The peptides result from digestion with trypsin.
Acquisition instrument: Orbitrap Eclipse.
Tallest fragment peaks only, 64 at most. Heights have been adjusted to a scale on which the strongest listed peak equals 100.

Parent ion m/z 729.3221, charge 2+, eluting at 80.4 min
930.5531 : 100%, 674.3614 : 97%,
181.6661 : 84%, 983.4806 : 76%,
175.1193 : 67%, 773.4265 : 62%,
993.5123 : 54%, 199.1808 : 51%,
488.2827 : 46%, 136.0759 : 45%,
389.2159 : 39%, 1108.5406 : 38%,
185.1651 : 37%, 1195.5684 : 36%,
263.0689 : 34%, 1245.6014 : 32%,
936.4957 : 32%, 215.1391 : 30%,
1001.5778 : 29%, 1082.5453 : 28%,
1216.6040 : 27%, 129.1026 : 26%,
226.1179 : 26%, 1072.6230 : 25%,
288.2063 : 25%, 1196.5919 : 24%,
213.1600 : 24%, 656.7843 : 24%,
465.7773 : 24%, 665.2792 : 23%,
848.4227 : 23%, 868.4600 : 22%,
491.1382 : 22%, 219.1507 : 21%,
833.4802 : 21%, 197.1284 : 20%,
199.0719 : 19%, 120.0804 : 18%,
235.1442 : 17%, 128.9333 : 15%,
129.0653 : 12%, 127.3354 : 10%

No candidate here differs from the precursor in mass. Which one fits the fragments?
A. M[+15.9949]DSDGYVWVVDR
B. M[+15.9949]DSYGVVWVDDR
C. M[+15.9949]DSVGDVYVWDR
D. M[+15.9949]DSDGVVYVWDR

Choice A, M[+15.9949]DSDGYVWVVDR. Counting the matched b and y ions gives 10 for A, 4 for B, 4 for C and 6 for D.

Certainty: 99%
Explained peaks: 136.08 Imm-Y; 175.12 y1; 199.07 b2-CH4SO; 263.07 b2; 389.22 y3; 488.28 y4; 674.36 y5; 773.43 y6; 936.50 y7; 993.51 y8; 1108.54 y9; 1195.57 y10